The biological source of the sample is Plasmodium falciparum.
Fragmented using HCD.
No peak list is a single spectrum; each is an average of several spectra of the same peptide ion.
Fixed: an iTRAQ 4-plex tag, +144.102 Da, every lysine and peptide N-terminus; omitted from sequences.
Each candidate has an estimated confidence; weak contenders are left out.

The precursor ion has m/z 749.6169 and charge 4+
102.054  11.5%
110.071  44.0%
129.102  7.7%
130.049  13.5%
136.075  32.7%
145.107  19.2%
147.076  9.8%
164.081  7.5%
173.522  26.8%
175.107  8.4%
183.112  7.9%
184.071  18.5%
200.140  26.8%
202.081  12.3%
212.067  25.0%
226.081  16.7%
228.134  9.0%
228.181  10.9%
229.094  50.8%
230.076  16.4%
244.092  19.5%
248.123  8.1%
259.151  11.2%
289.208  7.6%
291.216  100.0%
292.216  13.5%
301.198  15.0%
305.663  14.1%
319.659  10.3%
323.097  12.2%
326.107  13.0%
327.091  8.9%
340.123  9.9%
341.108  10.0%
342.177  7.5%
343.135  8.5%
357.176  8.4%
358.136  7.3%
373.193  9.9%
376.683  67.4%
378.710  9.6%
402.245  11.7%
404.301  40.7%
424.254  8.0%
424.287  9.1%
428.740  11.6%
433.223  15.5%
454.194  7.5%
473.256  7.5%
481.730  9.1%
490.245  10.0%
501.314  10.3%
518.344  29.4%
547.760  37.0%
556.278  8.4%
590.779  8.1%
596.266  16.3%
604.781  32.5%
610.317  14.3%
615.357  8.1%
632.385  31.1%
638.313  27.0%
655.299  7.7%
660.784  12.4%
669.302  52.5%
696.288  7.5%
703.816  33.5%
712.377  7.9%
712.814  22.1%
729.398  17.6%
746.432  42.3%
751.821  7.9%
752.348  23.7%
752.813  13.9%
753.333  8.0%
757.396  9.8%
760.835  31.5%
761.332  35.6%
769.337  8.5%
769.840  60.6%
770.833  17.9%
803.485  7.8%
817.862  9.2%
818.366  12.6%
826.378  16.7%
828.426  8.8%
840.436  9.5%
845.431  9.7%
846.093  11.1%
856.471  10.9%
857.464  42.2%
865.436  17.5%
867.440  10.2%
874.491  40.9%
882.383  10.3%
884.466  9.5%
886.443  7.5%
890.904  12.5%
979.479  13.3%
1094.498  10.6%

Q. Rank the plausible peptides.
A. NNQHNLNDNESNLENNIQNNNIK
Probability: 0.99

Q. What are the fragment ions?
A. 102.054: imm. E, 110.071: imm. H, 145.107: tag ion, 184.071: int(SN-H2O), 200.140: int(NL-CO), 202.081: int(SN), 226.081: int(NE-H2O), 228.134: int(NL), 229.094: int(NN), 230.076: int(ND), 244.092: int(NE), 259.151: b1, 291.216: y1, 292.216: y1 M+1, 319.659: b4++, 340.123: int(ENN-H2O), 342.177: int(NLN), 343.135: int(NNN), 357.176: int(NLE), 358.136: int(ENN), 373.193: b2, 376.683: b5++, 404.301: y2, 433.223: b6++, 473.256: a3, 481.730: b7-NH3++, 490.245: b7++, 501.314: y3-NH3, 518.344: y3, 547.760: b8++, 596.266: b9-NH3++, 604.781: b9++, 610.317: a4, 615.357: y4-NH3, 632.385: y4, 638.313: b4, 660.784: b10-NH3++, 669.302: b10++, 703.816: b11-H2O++, 712.814: b11++, 729.398: y11++, 746.432: y5, 752.348: b5, 760.835: b12-H2O++, 761.332: b12-NH3++, 769.840: b12++, 817.862: b13-NH3++, 818.366: b13-NH3++ M+1, 826.378: b13++, 857.464: y6-NH3, 865.436: b6, 874.491: y6, 882.383: b14-NH3++, 890.904: b14++, 979.479: b7, 1094.498: b8

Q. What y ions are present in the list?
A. y1, y2, y3, y4, y5, y6 and y11.

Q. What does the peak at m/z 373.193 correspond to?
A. m/z 373.193: b2, the first 2 residues (NN), charge 1+.